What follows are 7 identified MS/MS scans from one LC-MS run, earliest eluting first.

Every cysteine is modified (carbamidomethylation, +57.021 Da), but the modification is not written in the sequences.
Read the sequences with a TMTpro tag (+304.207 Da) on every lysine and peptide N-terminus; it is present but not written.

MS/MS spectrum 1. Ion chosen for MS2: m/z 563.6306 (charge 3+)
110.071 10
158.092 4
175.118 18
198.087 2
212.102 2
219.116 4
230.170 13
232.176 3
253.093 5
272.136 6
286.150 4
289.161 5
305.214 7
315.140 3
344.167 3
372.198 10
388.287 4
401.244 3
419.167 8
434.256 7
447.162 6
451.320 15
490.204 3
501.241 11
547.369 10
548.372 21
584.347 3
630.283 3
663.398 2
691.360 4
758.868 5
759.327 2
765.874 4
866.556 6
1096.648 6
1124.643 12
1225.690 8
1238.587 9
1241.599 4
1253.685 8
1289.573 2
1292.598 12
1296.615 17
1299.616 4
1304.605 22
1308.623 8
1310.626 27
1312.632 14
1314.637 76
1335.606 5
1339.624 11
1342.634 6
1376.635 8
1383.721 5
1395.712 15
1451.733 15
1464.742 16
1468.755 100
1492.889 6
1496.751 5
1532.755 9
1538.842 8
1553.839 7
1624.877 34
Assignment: EKEEEM[+15.9949]NR (fairly confident, 90%)
PTMs: oxidation on M6
Theoretical neutral mass: 1687.8696 Da
Source protein: WD repeat-containing protein 70 (Wdr70, Q3TWF6)
Annotated peaks:
110.071 10 unassigned
158.092 4 y1-NH3
175.118 18 y1
198.087 2 unassigned
212.102 2 unassigned
219.116 4 unassigned
230.170 13 unassigned
232.176 3 unassigned
253.093 5 unassigned
272.136 6 y2-NH3
286.150 4 unassigned
289.161 5 y2
305.214 7 intact tag
315.140 3 unassigned
344.167 3 unassigned
372.198 10 y3-CH4SO
388.287 4 unassigned
401.244 3 unassigned
419.167 8 y3-NH3
434.256 7 b1
447.162 6 unassigned
451.320 15 unassigned
490.204 3 unassigned
501.241 11 y4-CH4SO
547.369 10 unassigned
548.372 21 unassigned
584.347 3 unassigned
630.283 3 y5-CH4SO
663.398 2 unassigned
691.360 4 unassigned
758.868 5 unassigned
759.327 2 y6-CH4SO
765.874 4 unassigned
866.556 6 b2
1096.648 6 a4
1124.643 12 b4
1225.690 8 a5
1238.587 9 y7-NH3
1241.599 4 unassigned
1253.685 8 b5
1289.573 2 unassigned
1292.598 12 unassigned
1296.615 17 unassigned
1299.616 4 unassigned
1304.605 22 unassigned
1308.623 8 unassigned
1310.626 27 unassigned
1312.632 14 unassigned
1314.637 76 unassigned
1335.606 5 unassigned
1339.624 11 unassigned
1342.634 6 unassigned
1376.635 8 unassigned
1383.721 5 unassigned
1395.712 15 unassigned
1451.733 15 unassigned
1464.742 16 unassigned
1468.755 100 unassigned
1492.889 6 unassigned
1496.751 5 b7-H2O
1532.755 9 unassigned
1538.842 8 unassigned
1553.839 7 unassigned
1624.877 34 unassigned

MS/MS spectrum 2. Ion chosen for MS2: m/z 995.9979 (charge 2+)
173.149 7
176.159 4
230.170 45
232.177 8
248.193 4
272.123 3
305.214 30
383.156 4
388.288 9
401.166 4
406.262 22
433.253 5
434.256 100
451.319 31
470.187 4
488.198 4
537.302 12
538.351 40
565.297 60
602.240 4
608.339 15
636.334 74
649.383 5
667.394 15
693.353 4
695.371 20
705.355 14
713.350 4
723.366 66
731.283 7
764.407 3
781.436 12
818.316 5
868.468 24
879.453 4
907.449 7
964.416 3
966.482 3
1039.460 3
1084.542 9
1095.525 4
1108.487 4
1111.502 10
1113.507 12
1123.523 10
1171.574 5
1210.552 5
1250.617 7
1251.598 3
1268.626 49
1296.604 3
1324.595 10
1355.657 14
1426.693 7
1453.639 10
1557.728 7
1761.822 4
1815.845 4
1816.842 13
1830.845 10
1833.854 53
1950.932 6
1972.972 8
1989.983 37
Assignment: EMASPSSESNESK (confident, 99%)
PTMs: only the fixed ones
Theoretical neutral mass: 1989.9810 Da
Source protein: SEC23-interacting protein (Sec23ip, Q6NZC7)
Annotated peaks:
173.149 7 unassigned
176.159 4 unassigned
230.170 45 unassigned
232.177 8 unassigned
248.193 4 unassigned
272.123 3 int SPS
305.214 30 intact tag
383.156 4 unassigned
388.288 9 unassigned
401.166 4 int PSSE
406.262 22 a1
433.253 5 unassigned
434.256 100 b1
451.319 31 y1
470.187 4 unassigned
488.198 4 int PSSES
537.302 12 a2
538.351 40 y2
565.297 60 b2
602.240 4 int PSSESN
608.339 15 a3
636.334 74 b3
649.383 5 y3-H2O
667.394 15 y3
693.353 4 unassigned
695.371 20 a4
705.355 14 b4-H2O
713.350 4 unassigned
723.366 66 b4
731.283 7 unassigned
764.407 3 y4-NH3
781.436 12 y4
818.316 5 unassigned
868.468 24 y5
879.453 4 a6
907.449 7 b6
964.416 3 unassigned
966.482 3 unassigned
1039.460 3 unassigned
1084.542 9 y7
1095.525 4 a8
1108.487 4 unassigned
1111.502 10 unassigned
1113.507 12 unassigned
1123.523 10 b8
1171.574 5 y8
1210.552 5 b9
1250.617 7 y9-H2O
1251.598 3 y9-NH3
1268.626 49 y9
1296.604 3 a10
1324.595 10 b10
1355.657 14 y10
1426.693 7 y11
1453.639 10 b11
1557.728 7 y12
1761.822 4 unassigned
1815.845 4 unassigned
1816.842 13 unassigned
1830.845 10 unassigned
1833.854 53 unassigned
1950.932 6 unassigned
1972.972 8 unassigned
1989.983 37 unassigned

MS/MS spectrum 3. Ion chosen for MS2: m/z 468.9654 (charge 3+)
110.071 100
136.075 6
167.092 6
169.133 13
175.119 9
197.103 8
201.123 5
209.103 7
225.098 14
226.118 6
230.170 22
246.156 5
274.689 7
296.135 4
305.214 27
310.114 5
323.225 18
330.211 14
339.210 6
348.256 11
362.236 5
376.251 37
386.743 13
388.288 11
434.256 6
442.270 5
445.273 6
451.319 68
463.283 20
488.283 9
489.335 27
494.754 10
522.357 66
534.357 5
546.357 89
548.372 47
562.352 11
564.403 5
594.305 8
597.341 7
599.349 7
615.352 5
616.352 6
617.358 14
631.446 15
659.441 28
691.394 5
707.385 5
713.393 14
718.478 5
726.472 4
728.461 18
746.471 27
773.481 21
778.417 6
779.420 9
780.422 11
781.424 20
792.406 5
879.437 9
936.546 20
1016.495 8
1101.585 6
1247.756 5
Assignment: ALGISHAK (confident, 99%)
PTMs: only the fixed ones
Theoretical neutral mass: 1403.8746 Da
Annotated peaks:
110.071 100 H immonium
136.075 6 unassigned
167.092 6 unassigned
169.133 13 unassigned
175.119 9 unassigned
197.103 8 int SH-CO
201.123 5 int IS
209.103 7 int HA
225.098 14 int SH
226.118 6 unassigned
230.170 22 unassigned
246.156 5 unassigned
274.689 7 unassigned
296.135 4 int SHA
305.214 27 intact tag
310.114 5 unassigned
323.225 18 unassigned
330.211 14 y3²⁺
339.210 6 unassigned
348.256 11 a1
362.236 5 unassigned
376.251 37 b1
386.743 13 unassigned
388.288 11 unassigned
434.256 6 unassigned
442.270 5 b6²⁺
445.273 6 unassigned
451.319 68 y1
463.283 20 unassigned
488.283 9 unassigned
489.335 27 b2
494.754 10 unassigned
522.357 66 y2
534.357 5 unassigned
546.357 89 b3
548.372 47 unassigned
562.352 11 unassigned
564.403 5 unassigned
594.305 8 unassigned
597.341 7 unassigned
599.349 7 unassigned
615.352 5 unassigned
616.352 6 unassigned
617.358 14 unassigned
631.446 15 a4
659.441 28 b4
691.394 5 unassigned
707.385 5 unassigned
713.393 14 unassigned
718.478 5 a5
726.472 4 unassigned
728.461 18 b5-H2O
746.471 27 b5
773.481 21 unassigned
778.417 6 unassigned
779.420 9 unassigned
780.422 11 unassigned
781.424 20 unassigned
792.406 5 unassigned
879.437 9 unassigned
936.546 20 unassigned
1016.495 8 unassigned
1101.585 6 unassigned
1247.756 5 unassigned

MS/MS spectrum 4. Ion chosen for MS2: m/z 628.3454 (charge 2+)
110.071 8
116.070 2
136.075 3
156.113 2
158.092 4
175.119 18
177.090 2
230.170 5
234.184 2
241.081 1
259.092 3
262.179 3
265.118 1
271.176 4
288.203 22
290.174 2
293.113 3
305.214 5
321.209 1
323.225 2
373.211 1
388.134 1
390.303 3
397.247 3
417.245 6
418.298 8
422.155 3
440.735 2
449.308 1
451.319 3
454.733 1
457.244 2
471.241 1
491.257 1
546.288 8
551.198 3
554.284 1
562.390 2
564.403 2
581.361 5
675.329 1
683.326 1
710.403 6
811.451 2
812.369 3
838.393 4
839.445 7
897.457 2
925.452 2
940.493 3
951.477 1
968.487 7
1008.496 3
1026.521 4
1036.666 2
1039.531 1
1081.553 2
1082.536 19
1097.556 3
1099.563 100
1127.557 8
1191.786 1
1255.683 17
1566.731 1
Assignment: LYEEEIR (confident, 99%)
PTMs: only the fixed ones
Theoretical neutral mass: 1254.6781 Da
Annotated peaks:
110.071 8 unassigned
116.070 2 unassigned
136.075 3 Y immonium
156.113 2 unassigned
158.092 4 y1-NH3
175.119 18 y1
177.090 2 unassigned
230.170 5 unassigned
234.184 2 unassigned
241.081 1 unassigned
259.092 3 unassigned
262.179 3 unassigned
265.118 1 unassigned
271.176 4 y2-NH3
288.203 22 y2
290.174 2 unassigned
293.113 3 unassigned
305.214 5 intact tag
321.209 1 unassigned
323.225 2 unassigned
373.211 1 unassigned
388.134 1 int EEE
390.303 3 a1
397.247 3 unassigned
417.245 6 y3
418.298 8 b1
422.155 3 int YEE
440.735 2 unassigned
449.308 1 unassigned
451.319 3 unassigned
454.733 1 unassigned
457.244 2 unassigned
471.241 1 unassigned
491.257 1 unassigned
546.288 8 y4
551.198 3 int YEEE
554.284 1 unassigned
562.390 2 unassigned
564.403 2 unassigned
581.361 5 b2
675.329 1 y5
683.326 1 unassigned
710.403 6 b3
811.451 2 a4
812.369 3 unassigned
838.393 4 y6
839.445 7 b4
897.457 2 unassigned
925.452 2 unassigned
940.493 3 a5
951.477 1 unassigned
968.487 7 b5
1008.496 3 unassigned
1026.521 4 unassigned
1036.666 2 unassigned
1039.531 1 unassigned
1081.553 2 unassigned
1082.536 19 unassigned
1097.556 3 unassigned
1099.563 100 unassigned
1127.557 8 unassigned
1191.786 1 unassigned
1255.683 17 p
1566.731 1 unassigned

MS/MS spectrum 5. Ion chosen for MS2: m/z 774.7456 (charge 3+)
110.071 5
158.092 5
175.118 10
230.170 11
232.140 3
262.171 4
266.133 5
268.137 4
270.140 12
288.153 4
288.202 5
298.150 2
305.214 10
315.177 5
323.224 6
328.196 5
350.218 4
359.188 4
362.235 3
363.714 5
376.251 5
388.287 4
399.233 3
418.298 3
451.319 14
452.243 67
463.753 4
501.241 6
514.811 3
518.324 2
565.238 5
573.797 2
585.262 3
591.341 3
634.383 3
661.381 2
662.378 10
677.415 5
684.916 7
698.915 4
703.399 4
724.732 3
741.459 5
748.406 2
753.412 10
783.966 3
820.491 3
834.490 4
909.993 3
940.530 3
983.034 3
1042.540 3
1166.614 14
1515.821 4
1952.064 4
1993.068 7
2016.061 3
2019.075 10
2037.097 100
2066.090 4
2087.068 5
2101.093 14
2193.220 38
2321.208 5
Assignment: AASGAPLRPATVLGTM[+15.9949]EM[+15.9949]GR (fairly confident, 90%)
PTMs: oxidation on M16 and oxidation on M18
Theoretical neutral mass: 2321.2156 Da
Source protein: Aflatoxin B1 aldehyde reductase member 2 (Akr7a2, Q8CG76)
Annotated peaks:
110.071 5 unassigned
158.092 5 y1-NH3
175.118 10 y1
230.170 11 unassigned
232.140 3 y2
262.171 4 unassigned
266.133 5 unassigned
268.137 4 unassigned
270.140 12 unassigned
288.153 4 unassigned
288.202 5 unassigned
298.150 2 unassigned
305.214 10 intact tag
315.177 5 y3-CH4SO
323.224 6 unassigned
328.196 5 unassigned
350.218 4 unassigned
359.188 4 unassigned
362.235 3 unassigned
363.714 5 unassigned
376.251 5 b1
388.287 4 unassigned
399.233 3 unassigned
418.298 3 unassigned
451.319 14 unassigned
452.243 67 unassigned
463.753 4 unassigned
501.241 6 unassigned
514.811 3 b8²⁺
518.324 2 unassigned
565.238 5 unassigned
573.797 2 unassigned
585.262 3 unassigned
591.341 3 b4
634.383 3 a5
661.381 2 unassigned
662.378 10 b5
677.415 5 unassigned
684.916 7 unassigned
698.915 4 b12²⁺
703.399 4 unassigned
724.732 3 unassigned
741.459 5 unassigned
748.406 2 unassigned
753.412 10 p-CH4SO³⁺
783.966 3 b14²⁺
820.491 3 unassigned
834.490 4 b15²⁺
909.993 3 unassigned
940.530 3 unassigned
983.034 3 unassigned
1042.540 3 unassigned
1166.614 14 unassigned
1515.821 4 unassigned
1952.064 4 unassigned
1993.068 7 unassigned
2016.061 3 unassigned
2019.075 10 unassigned
2037.097 100 unassigned
2066.090 4 unassigned
2087.068 5 unassigned
2101.093 14 unassigned
2193.220 38 unassigned
2321.208 5 unassigned

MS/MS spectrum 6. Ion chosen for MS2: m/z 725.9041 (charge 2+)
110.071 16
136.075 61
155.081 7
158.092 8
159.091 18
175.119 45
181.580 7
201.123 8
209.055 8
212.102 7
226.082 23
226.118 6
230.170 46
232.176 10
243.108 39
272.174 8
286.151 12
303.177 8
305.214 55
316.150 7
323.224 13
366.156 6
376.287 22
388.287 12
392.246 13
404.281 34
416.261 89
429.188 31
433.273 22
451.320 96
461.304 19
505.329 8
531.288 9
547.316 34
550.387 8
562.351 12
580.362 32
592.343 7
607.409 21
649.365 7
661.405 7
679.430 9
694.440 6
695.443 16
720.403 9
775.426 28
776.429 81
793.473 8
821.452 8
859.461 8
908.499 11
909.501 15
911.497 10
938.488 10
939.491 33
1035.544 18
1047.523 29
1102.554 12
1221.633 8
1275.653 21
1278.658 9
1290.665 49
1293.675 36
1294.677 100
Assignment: VGMGATVDIQR (confident, 99%)
PTMs: only the fixed ones
Theoretical neutral mass: 1449.7934 Da
Source protein: Ubiquitin-associated domain-containing protein 2 (Ubac2, Q8R1K1)
Annotated peaks:
110.071 16 unassigned
136.075 61 unassigned
155.081 7 unassigned
158.092 8 y1-NH3
159.091 18 unassigned
175.119 45 y1
181.580 7 unassigned
201.123 8 unassigned
209.055 8 unassigned
212.102 7 unassigned
226.082 23 unassigned
226.118 6 unassigned
230.170 46 unassigned
232.176 10 unassigned
243.108 39 unassigned
272.174 8 unassigned
286.151 12 y2-NH3
303.177 8 y2
305.214 55 intact tag
316.150 7 int TVD
323.224 13 unassigned
366.156 6 unassigned
376.287 22 a1
388.287 12 unassigned
392.246 13 unassigned
404.281 34 b1
416.261 89 y3
429.188 31 unassigned
433.273 22 unassigned
451.320 96 unassigned
461.304 19 b2
505.329 8 unassigned
531.288 9 y4
547.316 34 unassigned
550.387 8 unassigned
562.351 12 unassigned
580.362 32 unassigned
592.343 7 b3
607.409 21 unassigned
649.365 7 b4
661.405 7 unassigned
679.430 9 unassigned
694.440 6 unassigned
695.443 16 unassigned
720.403 9 b5
775.426 28 unassigned
776.429 81 unassigned
793.473 8 unassigned
821.452 8 b6
859.461 8 y8
908.499 11 unassigned
909.501 15 unassigned
911.497 10 unassigned
938.488 10 unassigned
939.491 33 unassigned
1035.544 18 b8
1047.523 29 y10
1102.554 12 unassigned
1221.633 8 unassigned
1275.653 21 unassigned
1278.658 9 unassigned
1290.665 49 unassigned
1293.675 36 unassigned
1294.677 100 unassigned
Probable second peptide in the scan: QNLDYYQTM[+15.9949]SGVK (3+, m/z 724.38): y1 at 451.32, b2 at 547.32, y2 at 550.39, y3 at 607.41, y4 at 694.44, b4 at 775.43, b5 at 938.49

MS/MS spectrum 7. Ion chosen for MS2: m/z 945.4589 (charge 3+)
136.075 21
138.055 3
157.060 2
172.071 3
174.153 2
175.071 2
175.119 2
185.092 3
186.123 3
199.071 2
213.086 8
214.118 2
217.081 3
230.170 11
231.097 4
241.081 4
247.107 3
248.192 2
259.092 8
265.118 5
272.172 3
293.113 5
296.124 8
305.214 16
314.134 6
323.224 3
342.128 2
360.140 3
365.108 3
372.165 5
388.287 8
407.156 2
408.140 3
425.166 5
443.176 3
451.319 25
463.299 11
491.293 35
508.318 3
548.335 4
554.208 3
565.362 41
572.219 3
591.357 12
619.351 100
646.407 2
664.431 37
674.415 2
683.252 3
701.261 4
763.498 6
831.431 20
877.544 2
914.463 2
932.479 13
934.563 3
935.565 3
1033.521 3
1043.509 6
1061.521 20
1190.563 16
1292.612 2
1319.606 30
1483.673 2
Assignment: WQPDTEEEYEDSSGNVVNK (confident, 99%)
PTMs: only the fixed ones
Theoretical neutral mass: 2833.3539 Da
Source protein: Splicing factor 3A subunit 3 (Sf3a3, Q9D554)
Annotated peaks:
136.075 21 Y immonium
138.055 3 unassigned
157.060 2 int SS-H2O
172.071 3 int GN
174.153 2 unassigned
175.071 2 int SS
175.119 2 unassigned
185.092 3 int PD-CO
186.123 3 int NV-CO
199.071 2 int DT-H2O
213.086 8 int PD
214.118 2 int NV
217.081 3 int DT
230.170 11 unassigned
231.097 4 int TE
241.081 4 int EE-H2O
247.107 3 unassigned
248.192 2 unassigned
259.092 8 int EE
265.118 5 int EY-CO
272.172 3 unassigned
293.113 5 int EY
296.124 8 int PDT-H2O
305.214 16 intact tag
314.134 6 int PDT
323.224 3 unassigned
342.128 2 int TEE-H2O
360.140 3 int TEE
365.108 3 unassigned
372.165 5 unassigned
388.287 8 unassigned
407.156 2 unassigned
408.140 3 int YED
425.166 5 unassigned
443.176 3 int PDTE
451.319 25 y1
463.299 11 a1
491.293 35 b1
508.318 3 unassigned
548.335 4 y2-NH3
554.208 3 unassigned
565.362 41 y2
572.219 3 int PDTEE
591.357 12 a2
619.351 100 b2
646.407 2 unassigned
664.431 37 y3
674.415 2 unassigned
683.252 3 unassigned
701.261 4 int PDTEEE
763.498 6 y4
831.431 20 b4
877.544 2 y5
914.463 2 b5-H2O
932.479 13 b5
934.563 3 y6
935.565 3 y6+i
1033.521 3 a6
1043.509 6 b6-H2O
1061.521 20 b6
1190.563 16 b7
1292.612 2 unassigned
1319.606 30 b8
1483.673 2 unassigned

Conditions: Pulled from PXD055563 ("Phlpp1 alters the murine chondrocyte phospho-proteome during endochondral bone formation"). The biological material was derived from Mus musculus. Proteins were subjected to digestion with trypsin. Recorded on Orbitrap Fusion Lumos.